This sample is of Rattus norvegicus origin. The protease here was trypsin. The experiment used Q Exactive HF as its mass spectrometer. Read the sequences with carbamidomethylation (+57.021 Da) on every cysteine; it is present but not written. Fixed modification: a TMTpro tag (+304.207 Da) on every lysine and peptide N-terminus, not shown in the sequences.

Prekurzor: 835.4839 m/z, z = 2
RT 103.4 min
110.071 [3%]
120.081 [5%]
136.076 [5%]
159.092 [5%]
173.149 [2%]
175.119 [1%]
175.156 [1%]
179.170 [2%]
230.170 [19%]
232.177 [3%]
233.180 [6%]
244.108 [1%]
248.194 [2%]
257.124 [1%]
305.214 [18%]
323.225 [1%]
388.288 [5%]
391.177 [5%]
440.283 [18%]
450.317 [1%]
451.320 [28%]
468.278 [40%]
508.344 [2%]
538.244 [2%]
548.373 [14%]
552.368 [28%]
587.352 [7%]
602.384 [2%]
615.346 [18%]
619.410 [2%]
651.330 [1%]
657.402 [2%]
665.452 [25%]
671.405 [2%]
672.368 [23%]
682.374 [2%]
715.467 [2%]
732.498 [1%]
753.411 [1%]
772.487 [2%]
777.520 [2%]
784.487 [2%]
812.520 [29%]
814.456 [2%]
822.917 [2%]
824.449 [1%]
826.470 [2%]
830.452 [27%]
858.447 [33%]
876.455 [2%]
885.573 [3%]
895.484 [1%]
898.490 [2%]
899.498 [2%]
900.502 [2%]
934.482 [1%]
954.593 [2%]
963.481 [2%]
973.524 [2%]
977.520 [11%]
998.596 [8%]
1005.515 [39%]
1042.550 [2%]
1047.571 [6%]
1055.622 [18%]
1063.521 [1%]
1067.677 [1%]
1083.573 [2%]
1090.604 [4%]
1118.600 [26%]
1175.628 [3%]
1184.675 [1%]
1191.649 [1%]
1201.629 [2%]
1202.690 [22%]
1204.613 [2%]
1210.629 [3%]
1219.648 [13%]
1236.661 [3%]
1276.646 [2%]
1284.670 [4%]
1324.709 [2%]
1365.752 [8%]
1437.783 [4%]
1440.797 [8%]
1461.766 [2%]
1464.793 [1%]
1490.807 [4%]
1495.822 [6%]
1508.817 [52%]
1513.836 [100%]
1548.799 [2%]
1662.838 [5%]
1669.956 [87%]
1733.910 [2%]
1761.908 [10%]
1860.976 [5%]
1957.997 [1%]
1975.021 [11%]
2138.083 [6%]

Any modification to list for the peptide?
None.

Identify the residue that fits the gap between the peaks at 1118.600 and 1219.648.
The match is threonine (T): gap 101.048, residue mass 101.048.

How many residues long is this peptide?
8 amino acid residues.

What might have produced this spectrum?
YFGWFLTK (99%)

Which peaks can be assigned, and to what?
prec	1669.956
b1	468.278
b5	1005.515
b4	858.447
y4	812.520
y2	552.368
y1	451.320
a4	830.452
b6	1118.600
y3	665.452
b3	672.368
y7	1202.690
y6	1055.622
b2	615.346
intact tag	305.214
a1	440.283
b7	1219.648
a5	977.520
y5	998.596
a2	587.352
Imm-Y	136.076
int. FGW	391.177
Imm-F	120.081
Imm-W	159.092
a6	1090.604
prec-H2O^2+	826.470
int. FGWF	538.244
b7-H2O	1201.629
int. GW	244.108
y7-H2O	1184.675
a7	1191.649

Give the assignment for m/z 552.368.
Identity of m/z 552.368: y2 - the last 2 residues (TK), charge 1+.